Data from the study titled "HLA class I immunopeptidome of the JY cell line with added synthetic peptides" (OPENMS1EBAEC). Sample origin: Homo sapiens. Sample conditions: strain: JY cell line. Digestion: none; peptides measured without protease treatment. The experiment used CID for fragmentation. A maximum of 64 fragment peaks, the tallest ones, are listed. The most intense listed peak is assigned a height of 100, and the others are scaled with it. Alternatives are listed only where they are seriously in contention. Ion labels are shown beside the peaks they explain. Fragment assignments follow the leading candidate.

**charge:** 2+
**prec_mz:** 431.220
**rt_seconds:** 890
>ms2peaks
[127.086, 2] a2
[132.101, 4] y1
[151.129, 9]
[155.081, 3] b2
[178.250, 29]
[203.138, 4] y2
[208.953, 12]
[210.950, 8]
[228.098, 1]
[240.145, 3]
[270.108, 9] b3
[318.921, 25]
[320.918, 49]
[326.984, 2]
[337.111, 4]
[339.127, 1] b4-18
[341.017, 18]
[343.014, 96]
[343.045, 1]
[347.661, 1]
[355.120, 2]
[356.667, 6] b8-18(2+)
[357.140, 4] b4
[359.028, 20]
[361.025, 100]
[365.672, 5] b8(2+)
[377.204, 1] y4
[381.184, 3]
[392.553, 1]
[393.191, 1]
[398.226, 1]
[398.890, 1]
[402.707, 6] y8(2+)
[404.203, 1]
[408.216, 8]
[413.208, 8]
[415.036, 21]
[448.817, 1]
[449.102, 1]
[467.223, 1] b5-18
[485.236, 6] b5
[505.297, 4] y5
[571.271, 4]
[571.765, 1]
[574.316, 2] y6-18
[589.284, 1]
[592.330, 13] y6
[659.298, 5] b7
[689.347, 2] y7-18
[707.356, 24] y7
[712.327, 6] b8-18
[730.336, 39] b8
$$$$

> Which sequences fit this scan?
GPDSKSSAL (very strong)

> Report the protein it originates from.
Neutrophil cytosol factor 4 (NCF4, Q15080), residues 74 to 82.

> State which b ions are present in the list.
b2, b3, b4, b5, b7 and b8.

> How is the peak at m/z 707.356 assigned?
The peak at m/z 707.356 is assigned to y7, which represents the last 7 residues (DSKSSAL), charge 1+.

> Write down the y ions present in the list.
y1, y2, y4, y5, y6, y7 and y8.